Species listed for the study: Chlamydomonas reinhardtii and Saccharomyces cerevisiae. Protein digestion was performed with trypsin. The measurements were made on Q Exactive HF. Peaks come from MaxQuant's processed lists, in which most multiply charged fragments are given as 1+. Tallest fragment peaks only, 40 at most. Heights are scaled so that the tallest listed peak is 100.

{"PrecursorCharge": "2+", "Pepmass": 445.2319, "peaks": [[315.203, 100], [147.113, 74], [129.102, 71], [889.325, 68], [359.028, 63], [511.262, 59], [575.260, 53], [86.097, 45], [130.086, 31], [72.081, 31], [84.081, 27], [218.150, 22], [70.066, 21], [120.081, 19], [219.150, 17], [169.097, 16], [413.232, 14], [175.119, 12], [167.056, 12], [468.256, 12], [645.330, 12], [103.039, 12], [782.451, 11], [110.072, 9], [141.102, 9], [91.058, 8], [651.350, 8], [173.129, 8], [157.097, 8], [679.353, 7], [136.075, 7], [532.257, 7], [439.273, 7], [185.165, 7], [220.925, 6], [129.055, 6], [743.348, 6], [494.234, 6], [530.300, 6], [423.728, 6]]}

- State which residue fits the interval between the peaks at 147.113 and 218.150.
  The two peaks differ by 71.037; this matches alanine (A), residue mass 71.037.

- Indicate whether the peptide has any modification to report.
  Reportable modification: yes; carbamylation on the N-terminus and oxidation on M2.

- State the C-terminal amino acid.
  Lysine, written K.

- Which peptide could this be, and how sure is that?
  [Carbamyl]-IM[Oxidation]RDPAK
Confidence: strong, 85%

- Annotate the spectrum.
    70.07 immonium P
  84.08 immonium K-NH3
  86.10 immonium L/I
  129.10 a1
  130.09 y1-NH3
  141.10 PA-CO internal
  147.11 y1
  157.10 b1
  169.10 PA internal
  218.15 y2
  315.20 y3
  413.23 p-CH4SO++
  511.26 b4-CH4SO
  575.26 b4
  679.35 b6-CH4SO
  743.35 b6

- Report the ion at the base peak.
  m/z 315.203 is identified as y3, representing the last 3 residues (PAK), charge 1+.